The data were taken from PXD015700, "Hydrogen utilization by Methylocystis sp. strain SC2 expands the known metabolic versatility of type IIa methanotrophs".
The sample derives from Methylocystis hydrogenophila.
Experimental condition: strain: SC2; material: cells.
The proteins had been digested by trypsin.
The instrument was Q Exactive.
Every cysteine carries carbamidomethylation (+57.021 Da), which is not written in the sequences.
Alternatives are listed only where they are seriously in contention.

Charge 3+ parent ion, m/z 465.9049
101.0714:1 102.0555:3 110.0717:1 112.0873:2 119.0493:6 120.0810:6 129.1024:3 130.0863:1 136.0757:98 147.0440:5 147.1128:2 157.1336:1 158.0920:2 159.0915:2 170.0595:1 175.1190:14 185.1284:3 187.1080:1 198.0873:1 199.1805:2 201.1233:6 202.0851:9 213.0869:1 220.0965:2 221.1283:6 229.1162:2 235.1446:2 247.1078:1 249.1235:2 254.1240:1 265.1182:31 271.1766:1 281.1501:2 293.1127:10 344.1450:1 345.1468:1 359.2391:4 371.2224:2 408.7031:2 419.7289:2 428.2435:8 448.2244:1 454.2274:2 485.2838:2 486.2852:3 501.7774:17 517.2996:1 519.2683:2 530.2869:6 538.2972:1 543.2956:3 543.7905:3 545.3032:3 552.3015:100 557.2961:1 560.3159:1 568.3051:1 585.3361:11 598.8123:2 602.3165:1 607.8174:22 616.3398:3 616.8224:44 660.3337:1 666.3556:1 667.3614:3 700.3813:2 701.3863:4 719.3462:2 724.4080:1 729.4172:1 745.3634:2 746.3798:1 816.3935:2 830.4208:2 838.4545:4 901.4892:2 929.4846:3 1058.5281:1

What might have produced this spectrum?
1) YETFNRPEALR [0.99]

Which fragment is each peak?
  552.3015 y9++
  136.0757 imm. Y
  616.8224 y10++
  265.1182 a2
  607.8174 y10-H2O++
  501.7774 y8++
  175.1190 y1
  585.3361 y5
  293.1127 b2
  428.2435 y7++
  120.0810 imm. F
  221.1283 TF-CO internal
  359.2391 y3
  838.4545 y7-NH3
  185.1284 AL internal
  543.7905 y9-NH3++
  102.0555 imm. E
  543.2956 y9-H2O++
  158.0920 y1-NH3
  249.1235 TF internal
  519.2683 TFNR internal
  419.7289 y7-NH3++
  371.2224 y6++
  112.0873 imm. R-NH3
  271.1766 y2-NH3
  157.1336 AL-CO internal
  724.4080 y6-NH3
  568.3051 y5-NH3

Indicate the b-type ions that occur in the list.
b2.

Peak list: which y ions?
y1, y3, y5, y6, y7, y8, y9 and y10.

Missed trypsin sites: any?
No missed sites.